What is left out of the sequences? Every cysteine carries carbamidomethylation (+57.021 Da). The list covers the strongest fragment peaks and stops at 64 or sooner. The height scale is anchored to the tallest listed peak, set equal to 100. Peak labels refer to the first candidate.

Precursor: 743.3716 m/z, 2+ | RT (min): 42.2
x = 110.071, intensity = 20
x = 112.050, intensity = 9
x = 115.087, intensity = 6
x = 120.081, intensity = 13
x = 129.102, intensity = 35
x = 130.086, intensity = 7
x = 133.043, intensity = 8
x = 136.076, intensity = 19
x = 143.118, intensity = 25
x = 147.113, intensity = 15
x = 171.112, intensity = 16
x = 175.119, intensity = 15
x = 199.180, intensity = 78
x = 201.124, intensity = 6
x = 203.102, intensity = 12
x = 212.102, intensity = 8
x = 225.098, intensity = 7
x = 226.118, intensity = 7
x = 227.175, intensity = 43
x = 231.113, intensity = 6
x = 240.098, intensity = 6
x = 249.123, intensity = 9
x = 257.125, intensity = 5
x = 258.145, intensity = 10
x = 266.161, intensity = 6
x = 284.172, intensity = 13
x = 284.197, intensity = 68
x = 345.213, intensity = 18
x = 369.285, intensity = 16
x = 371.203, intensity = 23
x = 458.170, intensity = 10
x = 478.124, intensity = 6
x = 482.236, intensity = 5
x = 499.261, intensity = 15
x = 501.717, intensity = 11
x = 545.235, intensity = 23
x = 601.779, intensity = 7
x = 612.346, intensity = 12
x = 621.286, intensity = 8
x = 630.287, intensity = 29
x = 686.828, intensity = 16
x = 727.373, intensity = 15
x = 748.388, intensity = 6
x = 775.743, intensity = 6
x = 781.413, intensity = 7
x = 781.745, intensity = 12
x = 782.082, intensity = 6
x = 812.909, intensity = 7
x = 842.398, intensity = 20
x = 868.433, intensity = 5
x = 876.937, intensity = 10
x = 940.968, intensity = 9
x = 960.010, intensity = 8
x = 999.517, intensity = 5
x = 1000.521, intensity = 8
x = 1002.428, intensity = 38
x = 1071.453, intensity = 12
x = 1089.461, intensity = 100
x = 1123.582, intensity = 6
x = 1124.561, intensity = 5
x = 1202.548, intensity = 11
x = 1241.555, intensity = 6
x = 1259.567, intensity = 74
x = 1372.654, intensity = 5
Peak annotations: 147.113 (y1), 284.172 (y2), 371.203 (y3), 499.261 (y4), 612.346 (y5), 727.373 (y6), 842.398 (y7), 1002.428 (y8), 501.717 (y8²⁺), 1089.461 (y9), 545.235 (y9²⁺), 1202.548 (y10), 601.779 (y10²⁺), 1259.567 (y11), 630.287 (y11²⁺), 1372.654 (y12), 686.828 (y12²⁺), 227.175 (b2), 284.197 (b3), 129.102 (y1-H2O), 130.086 (y1-NH3), 266.161 (y2-H2O), 482.236 (y4-NH3), 1071.453 (y9-H2O), 1241.555 (y11-H2O), 621.286 (y11-H2O²⁺), 199.180 (a2), 143.118 (internal LG-CO), 171.112 (internal LG), 201.124 (internal LS), 225.098 (internal SH), 258.145 (internal GLS), 478.124 (internal SCDD), 110.071 (imm(H)), 133.043 (imm(C(cam)))
Possible peptides:
#1 LLGLSCDDIQSHK, near certain, 99%
Mods: only the fixed ones
Formula: C62H104N18O22S
Mass error: -0.5 ppm
Matched intensity: 75%
Backbone bonds with an ion: 12 of 12
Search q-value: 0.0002
Observed mass: 1484.729 Da

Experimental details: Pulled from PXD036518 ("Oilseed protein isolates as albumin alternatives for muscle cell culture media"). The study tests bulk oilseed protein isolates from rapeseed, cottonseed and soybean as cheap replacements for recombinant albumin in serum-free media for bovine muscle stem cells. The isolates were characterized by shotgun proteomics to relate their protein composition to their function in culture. Recorded for this sample: organism: Brassica napus; material: rapeseed protein isolate; extract: alkaline extraction, acid precipitation, soluble at pH 7.2, ultrafiltration 3 kDa. Proteins were cut into peptides with trypsin. Fragment spectra were generated by HCD and measured on Orbitrap Exploris 480.